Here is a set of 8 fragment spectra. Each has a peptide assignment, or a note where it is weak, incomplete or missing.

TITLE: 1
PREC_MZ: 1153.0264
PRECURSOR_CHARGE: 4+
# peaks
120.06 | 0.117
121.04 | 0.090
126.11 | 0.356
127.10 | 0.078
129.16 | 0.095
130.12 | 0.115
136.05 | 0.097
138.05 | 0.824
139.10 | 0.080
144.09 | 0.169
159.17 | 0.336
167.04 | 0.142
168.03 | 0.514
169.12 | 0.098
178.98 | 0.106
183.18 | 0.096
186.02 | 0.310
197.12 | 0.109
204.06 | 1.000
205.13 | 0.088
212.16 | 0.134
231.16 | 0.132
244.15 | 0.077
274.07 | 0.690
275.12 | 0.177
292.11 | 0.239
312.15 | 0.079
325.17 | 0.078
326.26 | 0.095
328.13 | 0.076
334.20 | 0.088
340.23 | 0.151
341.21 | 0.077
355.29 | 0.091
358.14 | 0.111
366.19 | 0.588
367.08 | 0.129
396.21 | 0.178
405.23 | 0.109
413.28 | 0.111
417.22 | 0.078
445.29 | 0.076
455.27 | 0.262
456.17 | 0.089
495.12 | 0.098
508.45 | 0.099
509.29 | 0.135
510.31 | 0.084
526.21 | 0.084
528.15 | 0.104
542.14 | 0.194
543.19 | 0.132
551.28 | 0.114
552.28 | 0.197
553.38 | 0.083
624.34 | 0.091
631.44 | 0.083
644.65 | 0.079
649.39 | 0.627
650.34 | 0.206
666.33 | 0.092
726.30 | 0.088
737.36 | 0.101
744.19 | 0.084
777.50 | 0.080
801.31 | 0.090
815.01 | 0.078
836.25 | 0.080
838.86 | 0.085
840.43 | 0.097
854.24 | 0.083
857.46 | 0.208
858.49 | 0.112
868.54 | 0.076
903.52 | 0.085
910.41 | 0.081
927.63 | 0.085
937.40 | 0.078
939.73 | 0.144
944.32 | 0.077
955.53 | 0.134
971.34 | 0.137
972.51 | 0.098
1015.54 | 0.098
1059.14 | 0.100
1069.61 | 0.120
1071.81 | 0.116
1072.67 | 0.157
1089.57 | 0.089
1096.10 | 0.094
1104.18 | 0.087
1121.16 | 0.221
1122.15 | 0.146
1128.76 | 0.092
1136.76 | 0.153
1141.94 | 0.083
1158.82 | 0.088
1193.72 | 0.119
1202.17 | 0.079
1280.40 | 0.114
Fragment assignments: no ion series assigned
Shortlist: no reliable match

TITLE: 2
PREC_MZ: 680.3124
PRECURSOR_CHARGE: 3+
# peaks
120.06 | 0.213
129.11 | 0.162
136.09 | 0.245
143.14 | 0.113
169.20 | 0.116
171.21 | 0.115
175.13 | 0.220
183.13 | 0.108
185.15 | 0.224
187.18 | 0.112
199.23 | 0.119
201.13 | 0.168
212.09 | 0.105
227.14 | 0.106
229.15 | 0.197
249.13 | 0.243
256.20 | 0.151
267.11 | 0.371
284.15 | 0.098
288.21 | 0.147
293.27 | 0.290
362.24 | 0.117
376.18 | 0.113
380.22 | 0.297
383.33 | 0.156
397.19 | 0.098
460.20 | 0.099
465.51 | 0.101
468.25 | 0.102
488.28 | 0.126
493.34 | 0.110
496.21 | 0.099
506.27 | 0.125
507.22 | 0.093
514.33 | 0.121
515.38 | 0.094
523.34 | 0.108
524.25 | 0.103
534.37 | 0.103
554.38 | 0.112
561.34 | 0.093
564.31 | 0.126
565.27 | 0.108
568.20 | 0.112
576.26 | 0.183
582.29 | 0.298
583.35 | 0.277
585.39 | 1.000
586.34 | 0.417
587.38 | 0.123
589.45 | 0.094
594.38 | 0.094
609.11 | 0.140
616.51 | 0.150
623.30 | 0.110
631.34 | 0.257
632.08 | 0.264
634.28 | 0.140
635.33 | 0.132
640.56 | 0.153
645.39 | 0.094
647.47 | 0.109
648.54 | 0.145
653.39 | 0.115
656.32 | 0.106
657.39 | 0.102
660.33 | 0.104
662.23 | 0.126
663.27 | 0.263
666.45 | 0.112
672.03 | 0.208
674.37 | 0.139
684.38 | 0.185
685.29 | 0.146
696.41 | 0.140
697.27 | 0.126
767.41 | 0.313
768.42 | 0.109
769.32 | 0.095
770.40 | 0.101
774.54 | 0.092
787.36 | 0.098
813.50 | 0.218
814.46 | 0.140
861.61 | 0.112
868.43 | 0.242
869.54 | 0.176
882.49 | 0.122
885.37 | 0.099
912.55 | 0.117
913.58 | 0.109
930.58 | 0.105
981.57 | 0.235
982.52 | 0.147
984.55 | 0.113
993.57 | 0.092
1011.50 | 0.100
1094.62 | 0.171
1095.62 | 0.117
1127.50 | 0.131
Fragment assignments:
143.14: a2
171.21: b2
175.13: y1
460.20: b5
488.28: y4
564.31: b10^2
585.39: y5
586.34: y5 isotope
684.38: y6
767.41: b14-H2O^2
787.36: b8-H3PO4
813.50: y7
814.46: y7 isotope
885.37: b8
912.55: y8
984.55: y17^2
1127.50: b10
Shortlist:
* AVDSSS(ph)EEIEVEVPVVDR (confidence 0.40)
* AVDS(ph)SSEEIEVEVPVVDR (confidence 0.30)
* AVDSS(ph)SEEIEVEVPVVDR (confidence 0.25)

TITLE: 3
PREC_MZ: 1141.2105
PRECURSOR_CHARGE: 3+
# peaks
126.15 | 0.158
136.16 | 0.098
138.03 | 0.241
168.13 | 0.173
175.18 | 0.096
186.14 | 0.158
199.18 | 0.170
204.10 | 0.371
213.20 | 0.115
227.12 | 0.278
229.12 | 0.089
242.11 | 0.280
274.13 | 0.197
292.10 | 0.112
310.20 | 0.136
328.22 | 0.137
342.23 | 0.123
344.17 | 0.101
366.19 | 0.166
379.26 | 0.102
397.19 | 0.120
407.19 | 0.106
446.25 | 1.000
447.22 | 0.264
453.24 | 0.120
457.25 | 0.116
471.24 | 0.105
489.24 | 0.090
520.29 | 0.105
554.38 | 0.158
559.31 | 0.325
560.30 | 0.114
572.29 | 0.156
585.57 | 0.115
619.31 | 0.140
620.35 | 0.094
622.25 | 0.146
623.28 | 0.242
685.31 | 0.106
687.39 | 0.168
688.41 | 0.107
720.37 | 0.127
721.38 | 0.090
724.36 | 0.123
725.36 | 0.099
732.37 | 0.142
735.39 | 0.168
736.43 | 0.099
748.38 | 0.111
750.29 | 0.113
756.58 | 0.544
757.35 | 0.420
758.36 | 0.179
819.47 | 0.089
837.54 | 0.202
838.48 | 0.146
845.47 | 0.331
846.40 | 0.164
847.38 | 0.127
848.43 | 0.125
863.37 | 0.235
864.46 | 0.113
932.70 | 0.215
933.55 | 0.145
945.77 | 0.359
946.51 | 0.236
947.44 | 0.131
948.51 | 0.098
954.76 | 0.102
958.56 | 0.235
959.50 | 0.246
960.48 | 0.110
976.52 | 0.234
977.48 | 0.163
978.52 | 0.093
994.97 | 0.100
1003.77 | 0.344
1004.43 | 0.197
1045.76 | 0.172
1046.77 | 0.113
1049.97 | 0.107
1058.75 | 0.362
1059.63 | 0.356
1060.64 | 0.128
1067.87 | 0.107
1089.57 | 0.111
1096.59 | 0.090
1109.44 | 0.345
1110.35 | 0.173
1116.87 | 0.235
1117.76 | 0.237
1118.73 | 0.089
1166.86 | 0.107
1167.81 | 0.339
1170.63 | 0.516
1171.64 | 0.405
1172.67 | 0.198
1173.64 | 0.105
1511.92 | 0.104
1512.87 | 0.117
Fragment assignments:
136.16: immonium Y
175.18: y1
242.11: b2
344.17: y6^2
446.25: y4
447.22: y4 isotope
520.29: b4
559.31: y5
560.30: y5 isotope
619.31: b5
687.39: y6
720.37: a6
748.38: b6
756.58: y14^2
845.47: y8
863.37: b7
864.46: b7 isotope
958.56: y9
976.52: b8
977.48: b8 isotope
1003.77: y18^2
1089.57: b9
1170.63: y11
1171.64: y11 isotope
1511.92: y14
1512.87: y14 isotope
Shortlist:
* LQYDVEDIITPEPETS(ph)PPFPDLSAQLPSSR (confidence 0.80)
* LQYDVEDIITPEPET(ph)SPPFPDLSAQLPSSR (confidence 0.20)

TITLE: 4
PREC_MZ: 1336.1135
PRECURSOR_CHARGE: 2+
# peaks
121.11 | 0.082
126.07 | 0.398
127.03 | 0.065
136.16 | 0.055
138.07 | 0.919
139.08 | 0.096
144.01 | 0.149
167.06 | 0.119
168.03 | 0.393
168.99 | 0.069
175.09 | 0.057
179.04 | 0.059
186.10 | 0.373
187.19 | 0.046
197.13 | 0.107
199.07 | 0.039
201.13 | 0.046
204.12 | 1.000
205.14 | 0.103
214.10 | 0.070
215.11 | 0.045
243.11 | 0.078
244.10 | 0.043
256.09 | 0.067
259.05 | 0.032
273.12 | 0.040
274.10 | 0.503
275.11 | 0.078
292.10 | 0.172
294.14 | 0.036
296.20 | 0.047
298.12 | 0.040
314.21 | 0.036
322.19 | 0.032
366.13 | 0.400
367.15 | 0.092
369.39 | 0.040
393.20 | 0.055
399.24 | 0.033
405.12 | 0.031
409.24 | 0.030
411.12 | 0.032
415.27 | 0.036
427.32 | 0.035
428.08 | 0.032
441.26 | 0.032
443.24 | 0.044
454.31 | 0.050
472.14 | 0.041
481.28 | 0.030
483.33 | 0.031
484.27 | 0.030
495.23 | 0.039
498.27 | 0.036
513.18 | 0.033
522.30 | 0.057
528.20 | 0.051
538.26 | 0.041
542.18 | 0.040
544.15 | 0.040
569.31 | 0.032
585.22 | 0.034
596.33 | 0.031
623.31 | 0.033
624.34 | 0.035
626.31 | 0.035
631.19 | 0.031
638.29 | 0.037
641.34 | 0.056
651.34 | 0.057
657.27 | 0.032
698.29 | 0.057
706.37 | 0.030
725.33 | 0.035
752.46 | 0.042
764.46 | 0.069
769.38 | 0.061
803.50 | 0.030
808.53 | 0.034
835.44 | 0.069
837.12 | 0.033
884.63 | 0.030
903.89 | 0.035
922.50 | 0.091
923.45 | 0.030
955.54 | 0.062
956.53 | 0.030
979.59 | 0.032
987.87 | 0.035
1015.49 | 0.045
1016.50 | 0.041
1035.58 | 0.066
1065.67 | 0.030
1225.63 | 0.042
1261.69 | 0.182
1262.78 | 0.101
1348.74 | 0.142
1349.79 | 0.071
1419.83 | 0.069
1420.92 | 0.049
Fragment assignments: no ion series assigned
Shortlist: no reliable match

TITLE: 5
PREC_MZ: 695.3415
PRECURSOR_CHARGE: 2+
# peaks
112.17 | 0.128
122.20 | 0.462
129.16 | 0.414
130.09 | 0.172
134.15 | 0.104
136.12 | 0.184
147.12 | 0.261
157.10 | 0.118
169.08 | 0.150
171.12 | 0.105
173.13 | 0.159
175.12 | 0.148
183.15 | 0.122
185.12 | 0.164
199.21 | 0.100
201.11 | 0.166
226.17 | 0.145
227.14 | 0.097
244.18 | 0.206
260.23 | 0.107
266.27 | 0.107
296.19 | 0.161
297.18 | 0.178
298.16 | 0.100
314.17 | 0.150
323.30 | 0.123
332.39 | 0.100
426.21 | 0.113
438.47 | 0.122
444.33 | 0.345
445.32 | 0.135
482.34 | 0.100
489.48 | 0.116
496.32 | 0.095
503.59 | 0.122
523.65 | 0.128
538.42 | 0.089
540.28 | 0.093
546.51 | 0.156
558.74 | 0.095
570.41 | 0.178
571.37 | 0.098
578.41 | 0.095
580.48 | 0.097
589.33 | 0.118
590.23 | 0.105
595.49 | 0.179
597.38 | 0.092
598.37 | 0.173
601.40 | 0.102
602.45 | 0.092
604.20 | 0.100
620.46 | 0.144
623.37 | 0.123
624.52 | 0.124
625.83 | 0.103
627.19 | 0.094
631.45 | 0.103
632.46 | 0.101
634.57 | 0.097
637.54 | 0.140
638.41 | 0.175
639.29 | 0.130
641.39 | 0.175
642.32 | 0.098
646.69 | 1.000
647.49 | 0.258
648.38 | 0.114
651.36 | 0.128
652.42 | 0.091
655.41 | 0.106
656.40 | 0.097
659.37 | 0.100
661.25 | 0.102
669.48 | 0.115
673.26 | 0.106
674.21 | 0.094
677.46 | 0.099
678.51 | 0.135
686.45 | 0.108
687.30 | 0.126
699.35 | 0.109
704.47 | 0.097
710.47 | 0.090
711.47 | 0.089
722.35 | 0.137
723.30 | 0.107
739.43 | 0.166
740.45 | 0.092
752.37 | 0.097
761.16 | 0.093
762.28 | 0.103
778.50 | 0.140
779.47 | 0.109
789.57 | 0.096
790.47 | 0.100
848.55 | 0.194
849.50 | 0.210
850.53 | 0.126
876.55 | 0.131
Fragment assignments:
129.16: y1-H2O
147.12: y1
173.13: a2
183.15: b2-H2O
201.11: b2
260.23: y2
296.19: b3-H2O
314.17: b3
444.33: y4
445.32: y4 isotope
496.32: b5-H2O
570.41: y6-H3PO4
641.39: y7-H3PO4
646.69: parent-H3PO4^2
651.36: b6
686.45: parent-H2O^2
722.35: b7
739.43: y7
740.45: y7 isotope
778.50: y8-H3PO4
849.50: y9-H3PO4
850.53: y9-H3PO4 isotope
Shortlist:
* LSLEAHAGS(ph)PSLK (confidence 0.98)

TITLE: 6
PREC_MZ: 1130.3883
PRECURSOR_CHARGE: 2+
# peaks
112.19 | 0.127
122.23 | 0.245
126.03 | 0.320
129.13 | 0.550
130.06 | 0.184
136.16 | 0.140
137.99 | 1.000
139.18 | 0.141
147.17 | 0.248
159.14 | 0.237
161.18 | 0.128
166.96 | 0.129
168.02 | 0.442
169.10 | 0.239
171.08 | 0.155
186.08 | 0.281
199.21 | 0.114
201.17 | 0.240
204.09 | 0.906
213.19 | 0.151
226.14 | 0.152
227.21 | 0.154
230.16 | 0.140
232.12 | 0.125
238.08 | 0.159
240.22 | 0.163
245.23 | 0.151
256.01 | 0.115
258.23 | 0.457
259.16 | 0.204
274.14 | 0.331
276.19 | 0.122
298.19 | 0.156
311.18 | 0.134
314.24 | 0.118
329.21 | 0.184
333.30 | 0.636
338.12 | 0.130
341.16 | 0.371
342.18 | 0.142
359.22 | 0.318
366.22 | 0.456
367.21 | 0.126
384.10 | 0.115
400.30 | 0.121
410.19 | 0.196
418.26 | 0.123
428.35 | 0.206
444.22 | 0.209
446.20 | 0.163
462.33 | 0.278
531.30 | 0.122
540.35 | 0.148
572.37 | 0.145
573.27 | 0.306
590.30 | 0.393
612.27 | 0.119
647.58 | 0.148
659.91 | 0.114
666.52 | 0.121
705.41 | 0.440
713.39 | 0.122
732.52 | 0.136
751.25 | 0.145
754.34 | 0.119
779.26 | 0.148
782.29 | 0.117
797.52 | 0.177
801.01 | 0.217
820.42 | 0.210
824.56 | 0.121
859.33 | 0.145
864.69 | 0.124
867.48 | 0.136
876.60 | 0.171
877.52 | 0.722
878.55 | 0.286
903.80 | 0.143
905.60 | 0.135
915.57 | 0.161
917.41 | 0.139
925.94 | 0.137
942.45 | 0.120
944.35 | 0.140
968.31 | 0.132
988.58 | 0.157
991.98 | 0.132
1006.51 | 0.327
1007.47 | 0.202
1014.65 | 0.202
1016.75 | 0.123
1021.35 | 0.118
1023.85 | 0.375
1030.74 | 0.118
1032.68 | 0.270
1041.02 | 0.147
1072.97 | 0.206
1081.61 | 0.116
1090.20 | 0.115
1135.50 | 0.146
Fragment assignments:
129.13: y1-H2O
147.17: y1
159.14: b2
230.16: a3
240.22: b3-H2O
258.23: b3
276.19: y2
333.30: y3
359.22: b4
428.35: b5-H2O
446.20: b5
462.33: y4
572.37: y5-H2O
590.30: y5
705.41: y6
820.42: y7
877.52: y8
878.55: y8 isotope
1006.51: y9
1007.47: y9 isotope
1081.61: parent-H3PO4^2
1135.50: y10
Shortlist:
* TGVTSTS(ph)DS(ph)EEEGDDQEGEK (confidence 0.30)
* TGVTST(ph)SDS(ph)EEEGDDQEGEK (confidence 0.25)
* TGVTST(ph)S(ph)DSEEEGDDQEGEK (confidence 0.20)
* TGVTS(ph)TSDS(ph)EEEGDDQEGEK (confidence 0.05)

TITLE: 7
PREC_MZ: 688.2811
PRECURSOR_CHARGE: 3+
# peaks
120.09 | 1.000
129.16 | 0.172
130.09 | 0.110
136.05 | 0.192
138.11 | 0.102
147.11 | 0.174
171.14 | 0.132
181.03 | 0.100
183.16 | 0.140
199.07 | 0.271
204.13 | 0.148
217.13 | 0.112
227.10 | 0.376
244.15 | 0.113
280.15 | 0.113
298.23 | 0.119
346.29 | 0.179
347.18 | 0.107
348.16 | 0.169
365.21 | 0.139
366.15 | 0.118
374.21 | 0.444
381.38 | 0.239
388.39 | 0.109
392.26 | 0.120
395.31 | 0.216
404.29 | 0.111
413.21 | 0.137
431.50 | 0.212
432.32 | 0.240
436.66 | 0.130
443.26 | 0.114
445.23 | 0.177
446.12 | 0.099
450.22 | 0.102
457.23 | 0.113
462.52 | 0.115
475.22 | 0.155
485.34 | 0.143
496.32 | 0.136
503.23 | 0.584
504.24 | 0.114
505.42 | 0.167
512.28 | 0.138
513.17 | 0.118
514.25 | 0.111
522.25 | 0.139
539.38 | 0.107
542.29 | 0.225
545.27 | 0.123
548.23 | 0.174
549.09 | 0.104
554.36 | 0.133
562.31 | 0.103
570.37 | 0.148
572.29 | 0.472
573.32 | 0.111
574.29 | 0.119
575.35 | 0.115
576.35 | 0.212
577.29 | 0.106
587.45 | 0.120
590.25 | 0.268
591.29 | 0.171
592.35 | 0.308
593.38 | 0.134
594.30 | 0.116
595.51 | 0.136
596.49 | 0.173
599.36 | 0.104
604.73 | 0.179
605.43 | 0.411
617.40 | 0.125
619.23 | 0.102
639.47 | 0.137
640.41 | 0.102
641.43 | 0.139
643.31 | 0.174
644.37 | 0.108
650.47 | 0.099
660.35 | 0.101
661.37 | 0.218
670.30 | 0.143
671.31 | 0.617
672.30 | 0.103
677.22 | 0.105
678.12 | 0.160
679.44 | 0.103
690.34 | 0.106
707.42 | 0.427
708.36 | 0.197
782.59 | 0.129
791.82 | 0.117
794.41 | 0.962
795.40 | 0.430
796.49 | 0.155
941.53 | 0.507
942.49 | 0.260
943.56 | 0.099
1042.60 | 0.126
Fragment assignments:
120.09: immonium F
136.05: immonium Y
147.11: y1
217.13: b2
404.29: y4
496.32: b5-H3PO4
505.42: y5
570.37: y11^2
592.35: y6
593.38: y6 isotope
707.42: y7
708.36: y7 isotope
794.41: y8
795.40: y8 isotope
941.53: y9
942.49: y9 isotope
1042.60: y10
Shortlist:
* ESS(ph)PLYS(ph)PTFSDSTSAVK (confidence 0.90)
* ES(ph)SPLYS(ph)PTFSDSTSAVK (confidence 0.05)

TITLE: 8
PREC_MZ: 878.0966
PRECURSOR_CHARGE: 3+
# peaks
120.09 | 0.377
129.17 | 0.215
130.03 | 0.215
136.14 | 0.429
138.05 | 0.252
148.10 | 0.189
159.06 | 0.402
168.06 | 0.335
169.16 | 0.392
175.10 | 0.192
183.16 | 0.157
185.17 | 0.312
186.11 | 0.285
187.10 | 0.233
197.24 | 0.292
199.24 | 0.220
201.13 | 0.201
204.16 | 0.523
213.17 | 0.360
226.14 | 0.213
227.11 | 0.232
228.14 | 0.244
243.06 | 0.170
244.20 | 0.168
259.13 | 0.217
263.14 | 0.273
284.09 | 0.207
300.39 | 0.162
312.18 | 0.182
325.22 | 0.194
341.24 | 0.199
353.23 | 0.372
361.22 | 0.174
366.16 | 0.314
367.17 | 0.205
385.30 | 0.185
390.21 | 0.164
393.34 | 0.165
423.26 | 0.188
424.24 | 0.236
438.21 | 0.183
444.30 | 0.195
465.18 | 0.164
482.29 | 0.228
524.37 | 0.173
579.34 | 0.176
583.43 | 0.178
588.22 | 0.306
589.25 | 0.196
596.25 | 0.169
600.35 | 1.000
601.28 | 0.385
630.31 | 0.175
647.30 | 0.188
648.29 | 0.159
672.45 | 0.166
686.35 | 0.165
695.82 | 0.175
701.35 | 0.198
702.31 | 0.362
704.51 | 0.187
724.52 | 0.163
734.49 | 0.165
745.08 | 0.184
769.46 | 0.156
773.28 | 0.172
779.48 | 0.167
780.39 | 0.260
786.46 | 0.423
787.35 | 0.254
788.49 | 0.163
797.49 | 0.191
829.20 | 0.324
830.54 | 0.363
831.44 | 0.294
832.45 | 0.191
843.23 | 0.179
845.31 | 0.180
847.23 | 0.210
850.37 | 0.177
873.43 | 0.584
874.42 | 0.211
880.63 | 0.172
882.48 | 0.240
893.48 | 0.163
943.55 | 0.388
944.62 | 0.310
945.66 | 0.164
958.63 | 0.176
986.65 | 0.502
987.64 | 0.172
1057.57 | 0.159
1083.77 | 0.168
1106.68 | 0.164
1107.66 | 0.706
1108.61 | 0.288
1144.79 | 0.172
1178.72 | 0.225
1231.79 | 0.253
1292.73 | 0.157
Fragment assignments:
159.06: immonium W
175.10: y1
185.17: a2
213.17: b2
353.23: b4-H2O
390.21: y4
600.35: y6
601.28: y6 isotope
695.82: b14-H3PO4^2
701.35: b13^2
745.08: b14^2
779.48: b15-H2O^2
786.46: y7
787.35: y7 isotope
873.43: y8
874.42: y8 isotope
880.63: b17^2
882.48: b9-H3PO4
986.65: y9
987.64: y9 isotope
1057.57: y10
1231.79: y12
Shortlist:
* IVSAGEQQS(ph)PQPVSSALSWPITGGR (confidence 0.65)
* IVS(ph)AGEQQSPQPVSSALSWPITGGR (confidence 0.25)
* IVSAGEQQSPQPVS(ph)SALSWPITGGR (confidence 0.05)

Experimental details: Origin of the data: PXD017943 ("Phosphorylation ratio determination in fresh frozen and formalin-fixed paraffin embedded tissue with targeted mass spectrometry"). Species: Homo sapiens. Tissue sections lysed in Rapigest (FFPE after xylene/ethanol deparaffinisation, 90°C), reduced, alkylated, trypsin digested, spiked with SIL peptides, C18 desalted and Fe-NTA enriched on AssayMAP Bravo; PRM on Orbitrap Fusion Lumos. These spectra were measured on Orbitrap Fusion Lumos. Expect fragment mass errors of up to 0.5 m/z.